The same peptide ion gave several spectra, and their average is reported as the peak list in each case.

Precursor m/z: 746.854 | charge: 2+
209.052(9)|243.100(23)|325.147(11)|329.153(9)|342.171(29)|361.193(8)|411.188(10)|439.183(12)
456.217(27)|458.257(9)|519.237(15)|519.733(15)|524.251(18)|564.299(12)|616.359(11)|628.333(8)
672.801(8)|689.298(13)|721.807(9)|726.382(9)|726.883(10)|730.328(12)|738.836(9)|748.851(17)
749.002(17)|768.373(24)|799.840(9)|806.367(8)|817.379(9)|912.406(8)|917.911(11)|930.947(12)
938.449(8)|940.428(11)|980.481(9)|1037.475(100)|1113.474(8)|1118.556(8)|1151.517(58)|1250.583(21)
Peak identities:
361.193 y2 +WR
524.251 y3 +Y
768.373 y5 +MI
940.428 y7 +GD
1037.475 y8 +P
519.237 y8++
1151.517 y9 +N
1250.583 y10 +V
243.100 b2 +NQ
342.171 b3 +V
456.217 b4 +N
325.147 b3-NH3
439.183 b4-NH3
519.733 y8++ M+1
Match: NQVNPGDMIYWR - 0.99
Modifications: none
Calculated monoisotopic mass: 1491.6929 Da
Backbone bonds with an ion: 7 of 11
Stretches of unproven order: N1-Q2, G6-D7, M8-I9, W11-R12

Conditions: Taxon: Zea mays. The method of fragmentation was CID.